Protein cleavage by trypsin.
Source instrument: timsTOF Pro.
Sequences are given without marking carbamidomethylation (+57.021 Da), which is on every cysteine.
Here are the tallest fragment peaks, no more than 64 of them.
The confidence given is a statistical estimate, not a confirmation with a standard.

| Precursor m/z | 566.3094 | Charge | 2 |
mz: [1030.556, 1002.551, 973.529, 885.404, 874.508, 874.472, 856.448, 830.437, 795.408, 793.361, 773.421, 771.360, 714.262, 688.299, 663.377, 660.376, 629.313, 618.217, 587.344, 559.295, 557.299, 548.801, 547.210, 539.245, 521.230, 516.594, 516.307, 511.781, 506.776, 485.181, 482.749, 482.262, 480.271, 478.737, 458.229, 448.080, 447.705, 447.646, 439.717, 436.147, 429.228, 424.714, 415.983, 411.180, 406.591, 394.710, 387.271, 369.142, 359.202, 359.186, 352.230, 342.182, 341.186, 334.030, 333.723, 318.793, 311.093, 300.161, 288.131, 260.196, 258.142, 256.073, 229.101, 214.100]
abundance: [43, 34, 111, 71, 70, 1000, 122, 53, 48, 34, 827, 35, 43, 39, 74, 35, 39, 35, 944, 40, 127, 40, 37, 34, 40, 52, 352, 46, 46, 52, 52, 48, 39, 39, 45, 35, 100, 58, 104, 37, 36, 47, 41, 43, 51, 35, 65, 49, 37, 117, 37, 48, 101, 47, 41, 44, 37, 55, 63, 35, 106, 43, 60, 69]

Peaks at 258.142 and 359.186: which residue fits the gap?
Peak-to-peak difference 101.044; matches threonine (T), residue mass 101.048.

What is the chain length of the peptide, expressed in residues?
10 amino acid residues.

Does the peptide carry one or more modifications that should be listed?
Modifications to report: none.

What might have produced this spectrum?
- TGVTWAEVLR: very strong

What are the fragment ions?
mz,ion
387.271,y3
516.307,y4
587.344,y5
773.421,y6
874.472,y7
973.529,y8
1030.556,y9
258.142,b3
359.186,b4
856.448,y7-H2O
429.228,y7-NH3++
506.776,y9-H2O++
557.299,precursor-H2O++
288.131,int(TW)